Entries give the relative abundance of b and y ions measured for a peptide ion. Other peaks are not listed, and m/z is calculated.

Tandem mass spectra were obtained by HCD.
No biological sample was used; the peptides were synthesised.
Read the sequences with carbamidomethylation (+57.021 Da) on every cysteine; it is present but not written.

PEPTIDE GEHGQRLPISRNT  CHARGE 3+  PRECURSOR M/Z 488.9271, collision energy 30
800.4625;3.1% = y7
778.3954;1.5% = b7
687.3784;21.5% = y6
665.3114;1.5% = b6
639.8549;43.1% = y11(2+)
590.3256;6.2% = y5
571.3254;100.0% = y10(2+)
542.8147;9.2% = y9(2+)
494.7698;3.1% = b9(2+)
478.7854;3.1% = y8(2+)
477.2416;38.5% = y4
438.2278;4.6% = b8(2+)
390.2096;4.6% = y3
389.7014;13.8% = b7(2+)
344.1928;7.7% = y6(2+)
333.1593;13.8% = b6(2+)
324.1302;12.3% = b3
187.0713;6.2% = b2
120.0655;3.1% = y1

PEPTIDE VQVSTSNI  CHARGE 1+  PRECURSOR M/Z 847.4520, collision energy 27
748.3835;6.0% = y7
716.3574;25.0% = b7
620.3250;54.0% = y6
602.3144;31.0% = b6
521.2566;47.0% = y5
515.2824;18.0% = b5
434.2245;22.0% = y4
414.2347;36.0% = b4
333.1768;16.0% = y3
327.2027;72.0% = b3
246.1448;17.0% = y2
228.1343;100.0% = b2

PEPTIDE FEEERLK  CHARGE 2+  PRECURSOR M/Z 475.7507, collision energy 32
803.4258;57.0% = y6
691.3046;8.0% = b5
674.3832;100.0% = y5
545.3406;25.0% = y4
416.2980;9.0% = y3
406.1609;1.0% = b3
402.2165;10.0% = y6(2+)
337.6952;3.0% = y5(2+)
277.1183;26.0% = b2
260.1969;2.0% = y2
147.1128;11.0% = y1

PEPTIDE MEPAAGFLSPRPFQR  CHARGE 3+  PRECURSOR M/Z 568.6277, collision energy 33
786.9177;4.0% = y14(2+)
722.3964;100.0% = y13(2+)
673.8701;55.0% = y12(2+)
638.3515;61.0% = y11(2+)
602.8329;22.0% = y10(2+)
574.3222;4.0% = y9(2+)
547.2987;4.0% = y4
500.7880;3.0% = y8(2+)
400.7299;2.0% = y6(2+)
261.0904;14.0% = b2
175.1190;8.0% = y1

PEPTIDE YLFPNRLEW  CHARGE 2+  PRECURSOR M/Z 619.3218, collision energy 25
1074.5731;4.0% = y8
1033.5465;13.0% = b8
961.4890;63.0% = y7
904.5040;3.0% = b7
814.4206;100.0% = y6
791.4199;1.0% = b6
717.3679;3.0% = y5
517.2769;2.0% = b8(2+)
481.2481;48.0% = y7(2+)
424.2231;11.0% = b3
407.7140;13.0% = y6(2+)
277.1547;68.0% = b2
205.0972;10.0% = y1

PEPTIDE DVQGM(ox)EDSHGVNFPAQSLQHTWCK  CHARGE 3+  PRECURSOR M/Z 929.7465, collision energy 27
1616.7638;8.3% = y13
1432.5797;33.3% = b13
1355.6525;58.3% = y11
1287.0685;8.3% = y22(2+)
1285.5114;25.0% = b12
1258.5997;25.0% = y10
1223.0392;83.3% = y21(2+)
1187.5626;16.7% = y9
1171.4684;8.3% = b11
1148.0084;8.3% = b21(2+)
1121.0107;16.7% = y19(2+)
1097.4845;16.7% = b20(2+)
1059.5040;41.7% = y8
1056.4894;16.7% = y18(2+)
998.9760;16.7% = y17(2+)
972.4720;16.7% = y7
955.4600;16.7% = y16(2+)
886.9305;16.7% = y15(2+)
859.3879;33.3% = y6
808.8856;8.3% = y13(2+)
751.8641;25.0% = y12(2+)
731.3293;25.0% = y5
716.7935;33.3% = b13(2+)
678.3299;100.0% = y11(2+)
643.2593;16.7% = b12(2+)
594.2704;25.0% = y4
493.2228;16.7% = y3
400.1827;16.7% = b4
343.1612;25.0% = b3
307.1435;25.0% = y2
215.1026;50.0% = b2
147.1128;16.7% = y1

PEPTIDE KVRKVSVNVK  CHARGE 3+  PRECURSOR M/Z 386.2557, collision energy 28
911.5785;8.0% = b8
773.4880;4.0% = y7
645.3930;5.0% = y6
546.3246;32.0% = y5
514.8324;100.0% = y9(2+)
505.8271;18.0% = b9(2+)
465.2982;17.0% = y8(2+)
459.2926;7.0% = y4
456.2929;26.0% = b8(2+)
399.2714;8.0% = b7(2+)
384.2718;5.0% = b3
360.2242;8.0% = y3
306.2212;9.0% = b5(2+)
246.1812;13.0% = y2
147.1128;39.0% = y1